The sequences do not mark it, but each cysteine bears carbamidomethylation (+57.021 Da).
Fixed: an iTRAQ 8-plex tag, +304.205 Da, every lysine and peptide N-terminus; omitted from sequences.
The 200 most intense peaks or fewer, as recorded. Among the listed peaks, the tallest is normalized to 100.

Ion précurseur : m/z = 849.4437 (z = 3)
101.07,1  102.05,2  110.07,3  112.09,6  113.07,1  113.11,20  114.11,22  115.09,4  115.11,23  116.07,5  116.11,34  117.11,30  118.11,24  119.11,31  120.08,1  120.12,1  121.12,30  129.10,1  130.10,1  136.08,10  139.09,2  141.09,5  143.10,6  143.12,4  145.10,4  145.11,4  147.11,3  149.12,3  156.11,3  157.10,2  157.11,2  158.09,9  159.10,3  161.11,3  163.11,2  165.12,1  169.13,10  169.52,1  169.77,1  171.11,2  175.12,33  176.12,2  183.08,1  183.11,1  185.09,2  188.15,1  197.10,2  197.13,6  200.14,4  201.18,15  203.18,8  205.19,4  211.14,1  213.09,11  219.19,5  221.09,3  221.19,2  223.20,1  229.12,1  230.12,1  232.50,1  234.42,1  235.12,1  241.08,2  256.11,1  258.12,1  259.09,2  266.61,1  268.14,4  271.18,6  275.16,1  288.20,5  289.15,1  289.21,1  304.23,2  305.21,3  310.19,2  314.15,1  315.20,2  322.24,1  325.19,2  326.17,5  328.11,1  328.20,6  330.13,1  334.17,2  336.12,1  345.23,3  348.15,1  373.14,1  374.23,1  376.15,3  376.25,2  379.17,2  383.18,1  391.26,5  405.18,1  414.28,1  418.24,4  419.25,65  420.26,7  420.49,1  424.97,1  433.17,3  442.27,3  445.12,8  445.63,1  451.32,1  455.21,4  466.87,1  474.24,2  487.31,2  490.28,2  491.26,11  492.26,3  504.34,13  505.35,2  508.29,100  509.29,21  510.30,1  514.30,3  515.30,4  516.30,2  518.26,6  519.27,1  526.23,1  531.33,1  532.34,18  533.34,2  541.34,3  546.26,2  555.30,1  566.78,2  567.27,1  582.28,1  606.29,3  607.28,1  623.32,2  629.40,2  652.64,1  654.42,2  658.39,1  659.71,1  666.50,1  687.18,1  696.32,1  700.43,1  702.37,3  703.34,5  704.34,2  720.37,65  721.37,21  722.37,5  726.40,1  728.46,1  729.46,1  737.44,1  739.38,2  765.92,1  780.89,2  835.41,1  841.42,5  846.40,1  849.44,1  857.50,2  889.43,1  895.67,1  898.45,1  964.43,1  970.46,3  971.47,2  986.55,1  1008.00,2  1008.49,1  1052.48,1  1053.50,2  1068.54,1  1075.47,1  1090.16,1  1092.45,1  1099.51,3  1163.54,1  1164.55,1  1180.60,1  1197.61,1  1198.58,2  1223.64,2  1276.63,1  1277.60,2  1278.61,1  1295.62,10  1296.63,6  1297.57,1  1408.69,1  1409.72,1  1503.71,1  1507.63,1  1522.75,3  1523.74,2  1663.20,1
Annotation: y4 at 508.29, b1 at 419.25, y6 at 720.37, reporter at 116.11, y1 at 175.12, reporter at 119.11, reporter at 117.11, reporter at 121.12, reporter at 118.11, reporter at 115.11, reporter at 114.11, y6 13C at 721.37, y4 13C at 509.29, reporter at 113.11, b2 at 532.34, a2 at 504.34, internal DP at 213.09, y4-NH3 at 491.26, Y immonium at 136.08, internal PV-CO at 169.13, y1-NH3 at 158.09, b1 13C at 420.26, y2-NH3 at 271.18, internal PV at 197.13, y3-NH3 at 328.20, R-NH3 immonium at 112.09, y6-NH3 at 703.34, a1 at 391.26, y2 at 288.20, internal PVE at 326.17, y6 13C2 at 722.37, internal GL-CO at 143.12, b2-NH3 at 515.30, internal PVEE at 455.21, internal PDYG at 433.17, y4-NH3 13C at 492.26, internal YG at 221.09, internal PDY at 376.15, y3 at 345.23, tag ion at 305.21, y5-NH3 at 606.29, y6-H2O at 702.37, b2 13C at 533.34, E immonium at 102.05, internal DP-CO at 185.09, internal EE-H2O at 241.08, a2 13C at 505.35, y1-H2O at 157.11, y4-H2O at 490.28, internal GL at 171.11, internal EE at 259.09, y14++ at 780.89, y6-NH3 13C at 704.34, b5 at 857.50, b3 at 629.40, y1 13C at 176.12, y18++ at 1008.00, b2-NH3 13C at 516.30, y5 at 623.32, internal PDYGL at 546.26, internal YGL at 334.17, y10 at 1163.54, p+++ at 849.44, y10 13C at 1164.55, b6 at 986.55, b4 at 728.46, internal LP at 211.14, y8 at 964.43, internal VE at 229.12, y4 13C2 at 510.30, internal EEA at 330.13, b4 13C at 729.46, y10++ at 582.28, internal QED at 373.14, y11 at 1276.63, internal DPD at 328.11, y5-NH3 13C at 607.28, Q immonium at 101.07, reporter at 120.12, y18++ 13C at 1008.49, y2 13C at 289.21, y9-NH3 at 1075.47, internal DYG at 336.12, y7 at 835.41
Call: NLPVEEAGRLAQEDPDYGLR
Match probability: 99%
Molecular formula: C103[13C]7H176N31[15N]O37
Precursor error: +0.5 ppm
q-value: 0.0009
Observed mass: 2545.309 Da

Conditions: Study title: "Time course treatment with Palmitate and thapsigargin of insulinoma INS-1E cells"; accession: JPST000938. This one is from Rattus rattus. Protein cleavage by trypsin. Instrument used: LTQ Orbitrap Velos. Fragmentation used: HCD.